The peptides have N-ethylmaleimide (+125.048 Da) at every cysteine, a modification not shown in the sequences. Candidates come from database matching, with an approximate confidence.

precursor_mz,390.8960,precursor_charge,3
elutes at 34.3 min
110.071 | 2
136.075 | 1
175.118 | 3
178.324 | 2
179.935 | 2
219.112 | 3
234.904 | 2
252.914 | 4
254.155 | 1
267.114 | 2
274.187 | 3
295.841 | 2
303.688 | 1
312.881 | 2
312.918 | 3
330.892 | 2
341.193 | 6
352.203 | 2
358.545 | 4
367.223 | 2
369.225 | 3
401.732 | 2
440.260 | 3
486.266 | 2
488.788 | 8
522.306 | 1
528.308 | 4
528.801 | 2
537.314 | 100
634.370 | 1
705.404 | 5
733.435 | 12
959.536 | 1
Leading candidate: PPSRPPVAPPR [firm]
Modified residues: none
Molecular formula: C53H87N17O13
Mass error: -0.6 ppm
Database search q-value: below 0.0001
From protein: RHTO0S09e07580g1_1 (RHTO0S_09e07580g, A0A061BCJ1)
Location: 117-127
Organism: Rhodotorula toruloides
Measured neutral mass: 1169.666 Da
Peptide ends: one end was not made by the enzyme
Order taken from the database: S3-R4, P5-V7
Ion assignments: 175.118 -> y1, 341.193 -> internal PSR, 358.545 -> y10 3+, 367.223 -> y7 2+, 369.225 -> y3, 401.732 -> b8 2+, 440.260 -> y4, 488.788 -> y9 2+, 522.306 -> y5-NH3, 528.308 -> y10-H2O 2+, 528.801 -> y10-NH3 2+, 537.314 -> y10 2+, 634.370 -> internal PSRPPV, 733.435 -> y7, 959.536 -> y9-NH3

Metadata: The study's record names Yarrowia lipolytica and Rhodotorula toruloides. Experimental condition: strain: IFO0880; material: cells; method: label-free data-dependent acquisition, Orbitrap Fusion Lumos. The protease here was trypsin. Fragmentation | HCD.